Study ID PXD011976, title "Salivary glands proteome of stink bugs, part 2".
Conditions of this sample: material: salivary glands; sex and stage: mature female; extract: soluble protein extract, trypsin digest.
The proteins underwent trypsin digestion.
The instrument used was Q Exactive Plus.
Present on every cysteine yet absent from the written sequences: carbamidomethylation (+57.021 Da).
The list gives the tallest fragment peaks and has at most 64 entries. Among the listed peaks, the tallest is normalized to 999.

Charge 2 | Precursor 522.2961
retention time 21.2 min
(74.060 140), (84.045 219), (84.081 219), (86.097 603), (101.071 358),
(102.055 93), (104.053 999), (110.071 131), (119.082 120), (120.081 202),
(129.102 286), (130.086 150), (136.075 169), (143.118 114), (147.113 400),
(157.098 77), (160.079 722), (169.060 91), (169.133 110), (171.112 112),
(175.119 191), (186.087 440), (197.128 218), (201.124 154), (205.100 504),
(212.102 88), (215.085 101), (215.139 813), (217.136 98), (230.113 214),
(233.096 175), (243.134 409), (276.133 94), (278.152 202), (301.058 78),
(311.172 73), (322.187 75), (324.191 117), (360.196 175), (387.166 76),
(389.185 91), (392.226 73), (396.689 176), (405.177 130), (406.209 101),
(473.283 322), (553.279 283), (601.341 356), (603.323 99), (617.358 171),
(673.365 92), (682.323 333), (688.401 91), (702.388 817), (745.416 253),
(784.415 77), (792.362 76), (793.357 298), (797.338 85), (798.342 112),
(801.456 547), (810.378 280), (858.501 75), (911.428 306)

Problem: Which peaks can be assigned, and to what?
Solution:
y1: 175.119
y3: 360.196
y4: 473.283
y5: 601.341
y6: 702.388
y7: 801.456
b2: 243.134
y7-H2O++: 392.226
b3-H2O: 324.191
a1: 102.055
a2: 215.139
T immonium: 74.060
E-H2O immonium: 84.045
L/I immonium: 86.097
Q immonium: 101.071

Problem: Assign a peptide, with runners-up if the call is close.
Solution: EIVTQLNAR
Confidence: 99%
Probably mixed in: MTQEFQMK (2+), giving y1 147.113, b2 233.096, y2 278.152, y3 406.209, y4 553.279, y5 682.323, y6 810.378, y7 911.428